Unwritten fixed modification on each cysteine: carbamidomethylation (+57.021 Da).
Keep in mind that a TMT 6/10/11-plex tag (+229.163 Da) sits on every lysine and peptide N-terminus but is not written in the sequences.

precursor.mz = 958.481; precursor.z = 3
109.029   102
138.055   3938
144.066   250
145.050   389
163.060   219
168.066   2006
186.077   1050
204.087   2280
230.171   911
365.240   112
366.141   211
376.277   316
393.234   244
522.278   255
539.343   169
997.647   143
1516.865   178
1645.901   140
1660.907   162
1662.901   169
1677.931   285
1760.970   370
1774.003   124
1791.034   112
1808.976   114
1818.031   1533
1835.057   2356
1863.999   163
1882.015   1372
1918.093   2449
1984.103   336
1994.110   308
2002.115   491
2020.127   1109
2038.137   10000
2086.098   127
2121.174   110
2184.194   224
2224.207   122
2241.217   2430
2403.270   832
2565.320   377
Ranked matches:
1. YETTN[Glycan:HexNAc2Hex3Fuc1]KTYK (fairly confident, 90%)
PTMs: an N-glycan of composition HexNAc2Hex3Fuc1 on N5 | Chemical formula: C115[13C]12H204N17[15N]3O53 | Share of listed intensity explained: 73% | Bonds covered: 5 of 8 | From protein: Lysosome-associated membrane glycoprotein 2 (LAMP2, P13473) | Position in protein: 54-62 | Taxon: Homo sapiens | Measured neutral mass: 2872.421 Da | Order not shown by the fragments: T3-N5, K6-T7
Identified fragments: 2038.14 Y1 | 138.06 HexNAc fragment oxonium | 2241.22 Y2 | 1835.06 Y0 | 204.09 HexNAc oxonium | 168.07 HexNAc-2H2O oxonium | 186.08 HexNAc-H2O oxonium | 230.17 whole tag | 2403.27 Y3 | 2565.32 Y4 | 376.28 y1 | 522.28 b2 | 144.07 HexNAc fragment oxonium | 393.23 b1 | 2184.19 Y1+Fuc | 366.14 HexHexNAc oxonium | 539.34 y2 | 997.65 y4 | 365.24 a1

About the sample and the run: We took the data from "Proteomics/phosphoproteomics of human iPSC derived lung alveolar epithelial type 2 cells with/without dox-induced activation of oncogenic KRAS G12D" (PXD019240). The biological material was derived from Homo sapiens. Sample details: strain: iPSC line with NKX2-1 GFP and SFTPC tdTomato reporters; material: iPSC-derived alveolar epithelial type 2 cells; genotype: doxycycline-inducible KRAS G12D in AAVS1; extract: whole proteome; tmt mix: doxycycline vs vehicle. The digestion used trypsin. Run on Q Exactive HF-X. Note that fragments of known charge are reported as if singly charged.